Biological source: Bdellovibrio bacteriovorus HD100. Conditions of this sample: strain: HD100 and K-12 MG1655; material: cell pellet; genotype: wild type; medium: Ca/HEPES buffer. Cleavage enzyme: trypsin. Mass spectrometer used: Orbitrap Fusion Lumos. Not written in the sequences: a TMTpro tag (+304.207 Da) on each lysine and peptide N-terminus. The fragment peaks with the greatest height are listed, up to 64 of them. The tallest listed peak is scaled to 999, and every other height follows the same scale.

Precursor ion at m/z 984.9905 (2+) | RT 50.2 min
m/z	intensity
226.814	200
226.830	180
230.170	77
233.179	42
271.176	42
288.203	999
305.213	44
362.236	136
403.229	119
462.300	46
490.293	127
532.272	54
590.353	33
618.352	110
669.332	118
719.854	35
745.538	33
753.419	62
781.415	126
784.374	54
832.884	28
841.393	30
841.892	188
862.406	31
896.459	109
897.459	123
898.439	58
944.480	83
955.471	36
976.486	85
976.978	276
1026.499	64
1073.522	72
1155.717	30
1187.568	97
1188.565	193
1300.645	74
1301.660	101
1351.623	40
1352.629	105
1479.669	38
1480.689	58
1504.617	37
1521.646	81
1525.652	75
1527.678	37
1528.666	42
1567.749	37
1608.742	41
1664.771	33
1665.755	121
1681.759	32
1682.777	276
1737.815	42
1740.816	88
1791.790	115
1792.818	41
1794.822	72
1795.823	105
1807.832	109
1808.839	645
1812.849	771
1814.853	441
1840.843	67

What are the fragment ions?
288.203 (y2); 403.229 (y3); 532.272 (y4); 669.332 (y5); 896.459 (y7); 1188.565 (y9); 1351.623 (y10); 362.236 (b1); 490.293 (b2); 618.352 (b3); 781.415 (b4); 944.480 (b5); 1073.522 (b6); 1187.568 (b7); 1300.645 (b8); 841.393 (b11²⁺); 271.176 (y2-NH3); 832.884 (b11-NH3²⁺); 462.300 (a2); 590.353 (a3); 753.419 (a4); 976.486 (precursor-NH3²⁺); 305.213 (intact tag); 897.459 (y7 iso1)

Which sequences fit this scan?
GQQYYENLHEDIR
Match confidence: very strong

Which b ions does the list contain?
b1, b2, b3, b4, b5, b6, b7, b8 and b11.

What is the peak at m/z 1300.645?
The identity of the m/z 1300.645 peak is b8: the first 8 residues (GQQYYENL), charge 1+.

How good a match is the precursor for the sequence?
Theory gives m/z 984.9904; the error is then +0.1 ppm.